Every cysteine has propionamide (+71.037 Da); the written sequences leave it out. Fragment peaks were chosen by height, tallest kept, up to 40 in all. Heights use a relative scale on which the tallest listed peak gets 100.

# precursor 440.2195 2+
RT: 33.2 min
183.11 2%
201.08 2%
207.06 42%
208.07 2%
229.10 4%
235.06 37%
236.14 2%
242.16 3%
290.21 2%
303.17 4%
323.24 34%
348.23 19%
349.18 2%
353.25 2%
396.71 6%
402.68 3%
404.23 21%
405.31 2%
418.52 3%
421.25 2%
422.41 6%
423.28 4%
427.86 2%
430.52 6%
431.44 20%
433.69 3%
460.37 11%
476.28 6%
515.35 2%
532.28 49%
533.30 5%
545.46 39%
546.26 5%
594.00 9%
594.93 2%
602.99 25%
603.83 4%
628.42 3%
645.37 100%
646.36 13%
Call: SFLQNDR
Match probability: 99%
Modified residues: none
Precursor mass error: -0.2 ppm
Intensity explained: 71%
Taxon: Clostridioides difficile
Explained peaks:
* 207.06 = a2
* 235.06 = b2
* 290.21 = y2
* 323.24 = y5^2
* 348.23 = b3
* 396.71 = y6^2
* 404.23 = y3
* 405.31 = y3 M+1
* 431.44 = parent-H2O^2
* 476.28 = b4
* 515.35 = y4-NH3
* 532.28 = y4
* 533.30 = y4 M+1
* 628.42 = y5-NH3
* 645.37 = y5
* 646.36 = y5 M+1

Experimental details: Taxonomy: Clostridioides difficile 630. Sample details: strain: 630Δerm; material: cells; extract: cytosolic protein fraction; medium: brain heart infusion (BHI) complex medium; time: late exponential phase; internal standard: 15N-labelled cells grown on 15N-CDCM. Digestion of the proteins employed trypsin. Run on LTQ Orbitrap Velos, fragmented with CID. MS2 resolution: low (0.5 m/z tolerance).